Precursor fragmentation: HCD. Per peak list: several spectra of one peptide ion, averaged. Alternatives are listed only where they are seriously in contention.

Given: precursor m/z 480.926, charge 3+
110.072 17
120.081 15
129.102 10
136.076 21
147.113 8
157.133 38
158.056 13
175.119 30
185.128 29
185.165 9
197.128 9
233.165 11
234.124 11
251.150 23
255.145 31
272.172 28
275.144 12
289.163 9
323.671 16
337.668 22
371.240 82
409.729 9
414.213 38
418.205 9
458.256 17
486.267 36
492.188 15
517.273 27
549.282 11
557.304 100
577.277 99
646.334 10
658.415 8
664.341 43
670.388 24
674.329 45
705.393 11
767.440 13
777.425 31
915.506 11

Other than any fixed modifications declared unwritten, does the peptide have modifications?
No reportable modification.

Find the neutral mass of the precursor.
Subtract 1.00728 from the m/z and multiply the result by 3: 1439.756 Da.

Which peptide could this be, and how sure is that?
LHYYPPIADVPR
Confidence in the match: 0.99

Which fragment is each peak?
y1 175.119; y2 272.172; y3 371.240; y4 486.267; y5 557.304; y6 670.388; y7 767.440; y11²⁺ 664.341; b2 251.150; b3 414.213; b4 577.277; b5 674.329; b5²⁺ 337.668; y2-NH3 255.145; a4 549.282; a5 646.334; int IA-CO 157.133; int IA 185.128; int VP 197.128; immonium H 110.072; immonium Y 136.076

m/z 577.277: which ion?
m/z 577.277 corresponds to b4, i.e. the first 4 residues (LHYY), charge 1+.

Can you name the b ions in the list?
b2, b3, b4 and b5.

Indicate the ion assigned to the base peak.
m/z 557.304 is identified as y5, representing the last 5 residues (ADVPR), charge 1+.